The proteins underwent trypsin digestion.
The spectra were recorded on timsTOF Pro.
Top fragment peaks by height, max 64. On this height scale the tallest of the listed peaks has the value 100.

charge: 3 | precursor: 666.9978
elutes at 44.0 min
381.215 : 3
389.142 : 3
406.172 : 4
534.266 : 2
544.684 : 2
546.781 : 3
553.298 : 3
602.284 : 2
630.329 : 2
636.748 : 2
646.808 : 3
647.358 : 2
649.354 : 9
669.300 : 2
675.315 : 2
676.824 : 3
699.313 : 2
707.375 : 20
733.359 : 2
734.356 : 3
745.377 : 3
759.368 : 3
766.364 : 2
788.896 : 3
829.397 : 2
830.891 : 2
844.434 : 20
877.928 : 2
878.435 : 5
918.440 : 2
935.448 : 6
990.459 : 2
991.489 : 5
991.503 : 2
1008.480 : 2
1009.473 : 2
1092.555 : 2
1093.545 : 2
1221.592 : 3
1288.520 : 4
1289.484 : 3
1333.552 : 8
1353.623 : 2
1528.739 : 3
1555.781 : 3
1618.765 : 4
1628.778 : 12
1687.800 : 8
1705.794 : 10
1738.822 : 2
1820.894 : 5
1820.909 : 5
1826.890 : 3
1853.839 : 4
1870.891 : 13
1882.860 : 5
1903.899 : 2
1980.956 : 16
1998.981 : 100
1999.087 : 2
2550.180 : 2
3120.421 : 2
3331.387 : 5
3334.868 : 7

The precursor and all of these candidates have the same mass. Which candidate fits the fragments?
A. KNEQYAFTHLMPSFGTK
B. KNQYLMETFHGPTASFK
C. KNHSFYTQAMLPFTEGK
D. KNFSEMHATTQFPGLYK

Best fit: B

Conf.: 0.99
Ion assignments:
- y3, 381.215
- int NQY, 406.172
- b4, 534.266
- y10++, 546.781
- y5, 553.298
- y11-H2O++, 602.284
- b5-NH3, 630.329
- b10++, 646.808
- b5, 647.358
- b11++, 675.315
- y12++, 676.824
- y7, 707.375
- y13++, 733.359
- y8, 844.434
- b16-NH3++, 918.440
- b8-H2O, 990.459
- y9, 991.503
- b8, 1008.480
- y10, 1092.555
- y11, 1221.592
- b14, 1618.765
- y14, 1628.778
- b15-H2O, 1687.800
- b15, 1705.794
- y15-H2O, 1738.822
- y16-NH3, 1853.839
- y16, 1870.891
- p, 1998.981